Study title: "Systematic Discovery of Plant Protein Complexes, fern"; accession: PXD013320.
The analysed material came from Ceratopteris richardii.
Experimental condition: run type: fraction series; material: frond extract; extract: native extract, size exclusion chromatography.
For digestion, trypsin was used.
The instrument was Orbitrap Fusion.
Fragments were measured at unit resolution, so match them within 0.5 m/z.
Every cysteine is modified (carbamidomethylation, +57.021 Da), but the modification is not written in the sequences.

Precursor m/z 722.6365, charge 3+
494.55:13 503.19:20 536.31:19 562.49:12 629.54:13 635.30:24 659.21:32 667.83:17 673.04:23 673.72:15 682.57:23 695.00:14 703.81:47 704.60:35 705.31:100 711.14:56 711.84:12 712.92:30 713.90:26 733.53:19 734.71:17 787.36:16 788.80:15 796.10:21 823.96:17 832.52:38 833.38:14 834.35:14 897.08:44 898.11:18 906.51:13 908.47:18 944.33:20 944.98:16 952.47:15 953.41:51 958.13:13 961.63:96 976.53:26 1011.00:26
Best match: DEEESKEEENNQEDSLNK
Match probability: 99%
Elemental formula: C84H132N24O43
Calculated monoisotopic mass: 2164.8880 Da
Error: -0.2 ppm
Intensity explained: 39%
Bonds covered: 7 of 17
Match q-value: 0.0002
Observed mass: 2164.888 Da
Residues the ladder does not order: D1-E2, K6-E8, E9-Q12, D14-L16, N17-K18
Assigned peaks: 503.19 = b4 | 705.31 = y6 | 788.80 = y13²⁺ | 796.10 = b13²⁺ | 832.52 = y14²⁺ | 897.08 = y15²⁺ or b15²⁺ | 953.41 = b16²⁺ | 961.63 = y16²⁺ | 976.53 = b8